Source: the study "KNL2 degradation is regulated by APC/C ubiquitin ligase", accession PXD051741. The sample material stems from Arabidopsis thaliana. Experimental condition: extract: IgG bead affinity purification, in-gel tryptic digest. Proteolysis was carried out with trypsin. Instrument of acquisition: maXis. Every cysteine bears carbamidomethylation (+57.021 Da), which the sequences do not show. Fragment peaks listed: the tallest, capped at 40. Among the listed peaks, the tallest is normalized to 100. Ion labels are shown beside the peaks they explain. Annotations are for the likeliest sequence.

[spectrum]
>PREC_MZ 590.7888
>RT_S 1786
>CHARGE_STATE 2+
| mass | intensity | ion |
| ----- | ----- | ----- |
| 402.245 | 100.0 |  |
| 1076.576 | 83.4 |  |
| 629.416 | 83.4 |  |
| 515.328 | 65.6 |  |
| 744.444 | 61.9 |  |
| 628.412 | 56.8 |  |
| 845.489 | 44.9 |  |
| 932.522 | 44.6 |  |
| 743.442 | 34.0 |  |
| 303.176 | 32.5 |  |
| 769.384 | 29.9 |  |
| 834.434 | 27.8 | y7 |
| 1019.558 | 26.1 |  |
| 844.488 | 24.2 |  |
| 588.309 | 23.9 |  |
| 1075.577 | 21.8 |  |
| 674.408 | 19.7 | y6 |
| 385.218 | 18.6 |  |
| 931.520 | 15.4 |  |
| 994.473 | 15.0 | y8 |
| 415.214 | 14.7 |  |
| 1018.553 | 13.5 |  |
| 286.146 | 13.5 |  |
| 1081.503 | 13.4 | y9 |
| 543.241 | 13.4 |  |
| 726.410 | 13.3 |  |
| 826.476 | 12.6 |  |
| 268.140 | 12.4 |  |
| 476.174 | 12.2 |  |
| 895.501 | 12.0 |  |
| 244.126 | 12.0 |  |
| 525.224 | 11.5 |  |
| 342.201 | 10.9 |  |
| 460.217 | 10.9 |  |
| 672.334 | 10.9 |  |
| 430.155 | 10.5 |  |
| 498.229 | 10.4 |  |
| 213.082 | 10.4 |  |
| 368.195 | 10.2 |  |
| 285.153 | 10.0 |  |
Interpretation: VSCCTVDVLK (prob. 90%)
PTMs: only the fixed ones; Backbone bonds with an ion: 4 of 9; Observed mass: 1179.563 Da